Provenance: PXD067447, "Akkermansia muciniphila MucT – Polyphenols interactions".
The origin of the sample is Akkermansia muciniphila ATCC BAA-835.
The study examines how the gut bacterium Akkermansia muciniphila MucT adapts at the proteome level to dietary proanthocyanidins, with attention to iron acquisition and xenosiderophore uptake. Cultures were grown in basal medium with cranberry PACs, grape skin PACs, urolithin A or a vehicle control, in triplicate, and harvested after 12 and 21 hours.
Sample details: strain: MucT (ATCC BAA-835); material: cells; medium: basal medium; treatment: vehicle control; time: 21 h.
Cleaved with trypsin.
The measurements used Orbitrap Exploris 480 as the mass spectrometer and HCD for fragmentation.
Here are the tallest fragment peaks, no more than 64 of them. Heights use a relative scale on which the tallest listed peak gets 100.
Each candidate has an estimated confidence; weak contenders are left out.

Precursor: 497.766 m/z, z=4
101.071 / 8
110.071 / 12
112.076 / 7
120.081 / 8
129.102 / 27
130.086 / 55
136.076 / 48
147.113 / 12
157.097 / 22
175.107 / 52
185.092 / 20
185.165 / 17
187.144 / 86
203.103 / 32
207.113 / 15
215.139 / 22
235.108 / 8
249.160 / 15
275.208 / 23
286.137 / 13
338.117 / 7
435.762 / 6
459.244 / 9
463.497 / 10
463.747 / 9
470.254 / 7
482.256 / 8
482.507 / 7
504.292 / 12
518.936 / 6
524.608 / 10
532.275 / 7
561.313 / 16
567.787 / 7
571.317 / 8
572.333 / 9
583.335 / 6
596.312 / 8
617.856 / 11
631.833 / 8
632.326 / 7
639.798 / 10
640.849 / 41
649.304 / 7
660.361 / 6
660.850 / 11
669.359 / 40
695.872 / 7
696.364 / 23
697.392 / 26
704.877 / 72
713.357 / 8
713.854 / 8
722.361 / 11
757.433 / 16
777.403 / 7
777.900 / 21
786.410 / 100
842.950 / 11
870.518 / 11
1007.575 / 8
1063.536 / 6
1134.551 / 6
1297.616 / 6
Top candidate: TTTLYACLNHINRPDKK
Chance of being right: 0.99
Modified residues: none
Intensity explained: 72%
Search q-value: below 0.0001
Species: Akkermansia muciniphila
Precursor neutral mass: 1987.035 Da
Residues whose order the peaks leave open: N12-D15
Assignments: 110.071 (imm(H)) | 129.102 (y1-H2O) | 130.086 (y1-NH3) | 136.076 (imm(Y)) | 147.113 (y1) | 175.107 (a2) | 185.092 (b2-H2O) | 187.144 (internal TL-CO) | 203.103 (b2) | 207.113 (internal YA-CO) | 215.139 (internal TL) | 235.108 (internal YA) | 275.208 (y2) | 286.137 (b3-H2O) | 338.117 (internal YAC) | 435.762 (y7^2) | 470.254 (y12^3) | 504.292 (y8^2) | 524.608 (y13^3) | 561.313 (y9^2) | 617.856 (y10^2) | 660.850 (y11-NH3^2) | 669.359 (y11^2) | 695.872 (y12-H2O^2) | 696.364 (y12-NH3^2) | 704.877 (y12^2) | 757.433 (y6) | 777.403 (y13-H2O^2) | 777.900 (y13-NH3^2) | 786.410 (y13^2) | 842.950 (y14^2) | 870.518 (y7) | 1007.575 (y8)